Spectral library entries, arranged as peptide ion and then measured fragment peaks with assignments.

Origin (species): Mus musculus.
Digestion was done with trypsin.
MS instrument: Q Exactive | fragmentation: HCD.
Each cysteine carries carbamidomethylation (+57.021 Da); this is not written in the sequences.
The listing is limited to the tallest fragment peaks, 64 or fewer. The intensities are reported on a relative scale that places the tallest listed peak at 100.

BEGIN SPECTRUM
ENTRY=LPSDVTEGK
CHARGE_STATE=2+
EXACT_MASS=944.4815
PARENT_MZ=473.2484
mz 70.062 intensity 3.3
mz 70.066 intensity 67.8 = imm P
mz 72.082 intensity 13.0 = imm V
mz 74.061 intensity 6.5 = imm T
mz 84.045 intensity 10.3 = imm E-H2O
mz 84.082 intensity 18.6 = imm K-NH3
mz 86.097 intensity 100.0 = imm L/I
mz 89.072 intensity 2.8
mz 101.072 intensity 4.1
mz 102.055 intensity 13.1 = imm E
mz 110.072 intensity 10.9
mz 112.088 intensity 2.7
mz 120.081 intensity 6.8
mz 129.066 intensity 2.4
mz 129.103 intensity 23.4 = y1-H2O
mz 130.086 intensity 13.8 = y1-NH3
mz 136.076 intensity 9.9
mz 143.118 intensity 3.3
mz 147.113 intensity 17.7 = y1
mz 157.098 intensity 7.5 = int. PS-CO
mz 157.134 intensity 27.8
mz 159.113 intensity 8.4
mz 169.135 intensity 2.7
mz 173.129 intensity 2.7 = int. VT-CO
mz 175.120 intensity 14.9
mz 183.113 intensity 2.8 = int. VT-H2O
mz 183.150 intensity 3.2 = a2
mz 185.092 intensity 8.7 = int. PS
mz 185.129 intensity 7.1
mz 187.109 intensity 6.6 = y2-NH3
mz 187.144 intensity 3.5
mz 199.181 intensity 14.0
mz 201.124 intensity 7.7 = int. VT
mz 204.135 intensity 14.2 = y2
mz 214.156 intensity 3.2
mz 216.098 intensity 3.4
mz 228.135 intensity 2.2
mz 242.114 intensity 3.3
mz 249.099 intensity 2.8
mz 261.157 intensity 2.3
mz 331.200 intensity 2.3
mz 340.153 intensity 2.5
mz 416.707 intensity 32.5 = y8++
mz 434.227 intensity 2.9 = y4
mz 443.214 intensity 3.4
mz 464.244 intensity 3.0 = prec-H2O++
mz 516.313 intensity 2.8
mz 519.255 intensity 8.9
mz 545.274 intensity 2.3
mz 591.281 intensity 2.5
mz 596.299 intensity 3.2
mz 600.290 intensity 2.3
mz 606.309 intensity 3.3
mz 609.299 intensity 6.7
mz 609.790 intensity 3.5
mz 618.322 intensity 2.4
mz 633.312 intensity 2.4
mz 648.328 intensity 2.5 = y6
mz 679.378 intensity 4.0
mz 705.371 intensity 2.4
mz 730.420 intensity 2.3
mz 735.348 intensity 18.1 = y7
mz 762.355 intensity 12.3
mz 832.400 intensity 7.0 = y8
END SPECTRUM
Conf.: confident